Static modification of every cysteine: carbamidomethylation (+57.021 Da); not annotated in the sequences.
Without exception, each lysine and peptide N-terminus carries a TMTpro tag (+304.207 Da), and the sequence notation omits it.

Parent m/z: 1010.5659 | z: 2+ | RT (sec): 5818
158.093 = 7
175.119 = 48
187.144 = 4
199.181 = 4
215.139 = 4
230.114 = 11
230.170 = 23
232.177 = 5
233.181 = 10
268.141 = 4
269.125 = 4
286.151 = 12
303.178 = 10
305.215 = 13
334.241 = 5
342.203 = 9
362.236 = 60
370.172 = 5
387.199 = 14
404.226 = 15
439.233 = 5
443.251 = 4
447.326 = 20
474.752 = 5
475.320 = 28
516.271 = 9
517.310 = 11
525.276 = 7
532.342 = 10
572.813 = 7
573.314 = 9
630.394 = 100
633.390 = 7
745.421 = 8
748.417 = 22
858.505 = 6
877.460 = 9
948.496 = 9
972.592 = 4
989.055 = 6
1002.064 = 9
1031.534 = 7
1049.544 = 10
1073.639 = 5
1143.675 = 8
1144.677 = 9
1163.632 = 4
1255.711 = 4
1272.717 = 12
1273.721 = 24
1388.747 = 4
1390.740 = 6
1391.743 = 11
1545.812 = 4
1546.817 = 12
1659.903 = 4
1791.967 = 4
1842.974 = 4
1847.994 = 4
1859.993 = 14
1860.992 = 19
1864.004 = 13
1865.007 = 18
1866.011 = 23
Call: GIGTDEATIIDIITQR
Confidence in the match: confident, 99%
Other contenders: none
PTMs: only the fixed ones
Calculated monoisotopic mass: 2019.1173 Da
Precursor error: -0.0 ppm
Neutral mass: 2019.117 Da
Interpreted peaks:
y1-NH3: 158.093
y1: 175.119
internal TI-CO: 187.144
internal TI: 215.139
internal TQ: 230.114
y2-NH3: 286.151
y2: 303.178
cleaved tag: 305.215
a1: 334.241
internal IID: 342.203
b1: 362.236
y3-NH3: 387.199
y3: 404.226
internal TIID: 443.251
a2: 447.326
b2: 475.320
y4: 517.310
b3: 532.342
y5: 630.394
b4: 633.390
y6: 745.421
b5: 748.417
y7: 858.505
b6: 877.460
b7: 948.496
b8-H2O: 1031.534
b8: 1049.544
y10: 1143.675
y10 13C: 1144.677
y11: 1272.717
b11: 1390.740
y14: 1545.812

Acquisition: The origin of the sample is Rattus norvegicus. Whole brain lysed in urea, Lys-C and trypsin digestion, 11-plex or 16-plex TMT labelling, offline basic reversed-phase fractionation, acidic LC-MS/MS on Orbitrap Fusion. Recorded for this sample: material: whole brain. Protein cleavage by trypsin. Fragmentation by HCD; spectra measured on Orbitrap Fusion.